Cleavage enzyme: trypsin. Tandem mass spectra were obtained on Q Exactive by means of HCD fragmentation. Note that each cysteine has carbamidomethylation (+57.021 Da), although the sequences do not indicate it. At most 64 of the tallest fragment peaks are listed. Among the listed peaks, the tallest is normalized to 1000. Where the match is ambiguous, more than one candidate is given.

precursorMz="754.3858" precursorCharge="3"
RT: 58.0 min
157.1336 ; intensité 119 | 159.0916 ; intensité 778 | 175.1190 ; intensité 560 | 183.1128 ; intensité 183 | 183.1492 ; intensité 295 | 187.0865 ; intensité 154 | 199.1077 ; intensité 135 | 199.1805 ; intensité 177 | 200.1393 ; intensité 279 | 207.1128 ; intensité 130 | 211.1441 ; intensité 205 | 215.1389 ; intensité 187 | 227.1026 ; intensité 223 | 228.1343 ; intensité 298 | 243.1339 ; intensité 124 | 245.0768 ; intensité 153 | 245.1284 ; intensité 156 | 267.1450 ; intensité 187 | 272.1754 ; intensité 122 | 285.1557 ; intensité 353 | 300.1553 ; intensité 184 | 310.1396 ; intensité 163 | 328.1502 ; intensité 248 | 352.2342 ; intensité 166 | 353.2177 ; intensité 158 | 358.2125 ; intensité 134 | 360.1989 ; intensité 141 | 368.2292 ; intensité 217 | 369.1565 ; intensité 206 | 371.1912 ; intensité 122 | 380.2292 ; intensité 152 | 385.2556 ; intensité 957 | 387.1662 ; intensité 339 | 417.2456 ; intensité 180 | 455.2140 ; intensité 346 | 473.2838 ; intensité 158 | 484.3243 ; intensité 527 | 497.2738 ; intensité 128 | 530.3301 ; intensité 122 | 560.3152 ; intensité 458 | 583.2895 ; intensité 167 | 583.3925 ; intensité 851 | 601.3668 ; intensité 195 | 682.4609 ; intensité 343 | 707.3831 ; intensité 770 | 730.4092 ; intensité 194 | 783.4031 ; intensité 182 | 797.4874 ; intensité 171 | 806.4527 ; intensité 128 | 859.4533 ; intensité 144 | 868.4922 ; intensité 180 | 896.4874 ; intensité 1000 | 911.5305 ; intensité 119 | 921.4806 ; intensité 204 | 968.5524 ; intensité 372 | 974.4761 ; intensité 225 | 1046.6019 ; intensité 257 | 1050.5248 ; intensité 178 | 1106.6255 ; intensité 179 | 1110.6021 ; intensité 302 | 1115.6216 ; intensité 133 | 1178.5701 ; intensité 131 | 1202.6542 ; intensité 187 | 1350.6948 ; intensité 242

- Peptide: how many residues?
  20 residues in total.

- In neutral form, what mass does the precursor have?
  2260.136 Da, obtained as 3 × (m/z − 1.00728).

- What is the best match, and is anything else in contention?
  EAWITPETMSFGNDVVVPIR
Reliability: 0.90

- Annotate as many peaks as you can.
  immonium W at 159.0916; y1 at 175.1190; TPE-H2O internal at 310.1396; TPE internal at 328.1502; y3-NH3 at 368.2292; b3-H2O at 369.1565; y3 at 385.2556; b3 at 387.1662; y4 at 484.3243; b5-H2O at 583.2895; y5 at 583.3925; y6 at 682.4609; y7 at 797.4874; y8 at 911.5305; y9 at 968.5524; y10 at 1115.6216; y11 at 1202.6542
Probable co-eluting peptide: LIEQLNELEGFDEEALLER (3+, m/z 754.05): y3 at 417.2456; y4 at 530.3301; y5 at 601.3668; y6 at 730.4092; y7 at 859.4533; y8 at 974.4761; y10 at 1178.5701